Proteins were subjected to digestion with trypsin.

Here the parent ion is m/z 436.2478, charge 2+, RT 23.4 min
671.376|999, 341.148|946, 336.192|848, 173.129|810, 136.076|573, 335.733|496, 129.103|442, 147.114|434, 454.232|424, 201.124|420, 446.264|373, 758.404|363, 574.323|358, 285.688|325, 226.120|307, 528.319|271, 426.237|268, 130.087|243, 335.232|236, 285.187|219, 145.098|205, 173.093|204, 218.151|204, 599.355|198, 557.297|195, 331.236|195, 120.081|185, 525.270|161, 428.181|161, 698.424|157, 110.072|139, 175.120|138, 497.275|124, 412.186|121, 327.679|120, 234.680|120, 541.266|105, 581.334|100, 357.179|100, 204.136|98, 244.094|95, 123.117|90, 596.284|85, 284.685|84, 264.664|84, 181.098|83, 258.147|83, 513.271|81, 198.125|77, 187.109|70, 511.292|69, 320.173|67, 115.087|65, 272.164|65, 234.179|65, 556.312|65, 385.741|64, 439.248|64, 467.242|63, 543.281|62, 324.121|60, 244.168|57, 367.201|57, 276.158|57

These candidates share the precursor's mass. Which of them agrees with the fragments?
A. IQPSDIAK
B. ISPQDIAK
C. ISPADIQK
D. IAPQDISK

It is B, ISPQDIAK.

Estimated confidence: 99%
Fragment assignments: y6+ (671.376) | int PQD (341.148) | y6++ (336.192) | a2+ (173.129) | y1-H2O+ (129.103) | y1+ (147.114) | int PQDI (454.232) | b2+ (201.124) | y4+ (446.264) | y7+ (758.404) | y5+ (574.323) | int PQ (226.120) | b4+ (426.237) | y1-NH3+ (130.087) | y2+ (218.151) | y5-NH3+ (557.297) | y3+ (331.236) | int PQDIA (525.270) | int SPQD (428.181) | y6-NH3++ (327.679) | b5+ (541.266) | int QDI (357.179) | int QD (244.094) | a5+ (513.271) | int PQ-CO (198.125) | y5-H2O+ (556.312)